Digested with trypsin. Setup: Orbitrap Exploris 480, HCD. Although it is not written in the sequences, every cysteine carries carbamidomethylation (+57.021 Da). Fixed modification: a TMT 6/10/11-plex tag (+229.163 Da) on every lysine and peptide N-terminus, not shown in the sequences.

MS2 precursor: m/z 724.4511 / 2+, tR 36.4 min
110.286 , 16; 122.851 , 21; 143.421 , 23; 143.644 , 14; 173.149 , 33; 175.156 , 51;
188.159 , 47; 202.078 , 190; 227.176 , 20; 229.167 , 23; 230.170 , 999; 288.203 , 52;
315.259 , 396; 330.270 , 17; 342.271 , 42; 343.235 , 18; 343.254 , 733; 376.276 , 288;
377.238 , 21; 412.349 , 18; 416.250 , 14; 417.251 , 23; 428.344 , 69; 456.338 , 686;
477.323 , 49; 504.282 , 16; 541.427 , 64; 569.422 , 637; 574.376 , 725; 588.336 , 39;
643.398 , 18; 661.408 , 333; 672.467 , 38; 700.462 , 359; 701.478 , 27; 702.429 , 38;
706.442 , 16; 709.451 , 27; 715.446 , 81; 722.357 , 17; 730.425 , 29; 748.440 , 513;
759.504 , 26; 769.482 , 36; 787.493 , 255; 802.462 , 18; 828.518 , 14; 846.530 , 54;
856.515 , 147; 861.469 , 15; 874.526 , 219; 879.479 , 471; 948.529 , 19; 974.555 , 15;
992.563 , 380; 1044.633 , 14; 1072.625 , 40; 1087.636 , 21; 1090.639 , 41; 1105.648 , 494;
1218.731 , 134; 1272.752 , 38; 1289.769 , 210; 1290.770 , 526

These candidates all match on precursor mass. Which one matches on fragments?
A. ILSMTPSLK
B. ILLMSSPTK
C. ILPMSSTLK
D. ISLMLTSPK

Chosen: B (ILLMSSPTK).

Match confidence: high
Fragment annotation:
  227.18 internal LL
  230.17 tag ion
  315.26 a1
  343.25 b1
  376.28 y1
  428.34 a2
  456.34 b2
  477.32 y2
  541.43 a3
  569.42 b3
  574.38 y3
  643.40 y4-H2O
  661.41 y4
  672.47 a4
  700.46 b4
  715.45 parent-H2O 2+
  730.43 y5-H2O
  748.44 y5
  759.50 a5
  769.48 b5-H2O
  787.49 b5
  846.53 a6
  856.52 b6-H2O
  861.47 y6-H2O
  874.53 b6
  879.48 y6
  974.56 y7-H2O
  992.56 y7
  1044.63 a8
  1072.63 b8
  1087.64 y8-H2O
  1105.65 y8